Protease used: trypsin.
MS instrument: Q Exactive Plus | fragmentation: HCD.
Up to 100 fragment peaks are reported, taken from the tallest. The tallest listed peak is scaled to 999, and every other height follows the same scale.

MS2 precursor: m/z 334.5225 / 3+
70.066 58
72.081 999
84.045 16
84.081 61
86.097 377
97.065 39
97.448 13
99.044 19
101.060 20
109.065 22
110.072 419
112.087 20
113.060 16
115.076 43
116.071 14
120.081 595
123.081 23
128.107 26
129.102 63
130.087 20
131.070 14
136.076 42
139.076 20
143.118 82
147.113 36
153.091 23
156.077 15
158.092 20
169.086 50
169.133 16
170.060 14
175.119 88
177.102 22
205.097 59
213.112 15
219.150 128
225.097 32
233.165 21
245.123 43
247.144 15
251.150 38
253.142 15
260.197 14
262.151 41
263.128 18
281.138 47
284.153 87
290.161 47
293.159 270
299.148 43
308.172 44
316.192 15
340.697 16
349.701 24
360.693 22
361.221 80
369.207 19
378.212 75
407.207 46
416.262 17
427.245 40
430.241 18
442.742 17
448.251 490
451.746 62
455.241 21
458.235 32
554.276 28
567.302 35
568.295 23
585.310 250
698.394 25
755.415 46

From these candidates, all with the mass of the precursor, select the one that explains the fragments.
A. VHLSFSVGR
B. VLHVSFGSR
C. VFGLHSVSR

Option C: VFGLHSVSR. b and y ions that find a matching peak: 2 for A, 3 for B and 12 for C.

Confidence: 0.99
Fragment ions:
m/z 175.119: y1
m/z 262.151: y2
m/z 361.221: y3
m/z 448.251: y4
m/z 585.310: y5
m/z 293.159: y5^2+
m/z 698.394: y6
m/z 349.701: y6^2+
m/z 755.415: y7
m/z 378.212: y7^2+
m/z 451.746: y8^2+
m/z 247.144: b2
m/z 158.092: y1-NH3
m/z 245.123: y2-NH3
m/z 430.241: y4-H2O
m/z 567.302: y5-H2O
m/z 284.153: y5-H2O^2+
m/z 340.697: y6-H2O^2+
m/z 369.207: y7-H2O^2+
m/z 442.742: y8-H2O^2+
m/z 219.150: a2
m/z 177.102: internal FG-CO
m/z 205.097: internal FG
m/z 225.097: internal HS
m/z 251.150: internal LH
m/z 308.172: internal GLH
m/z 455.241: internal FGLH
m/z 72.081: imm. V
m/z 86.097: imm. L/I
m/z 110.072: imm. H
m/z 112.087: imm. R-NH3
m/z 120.081: imm. F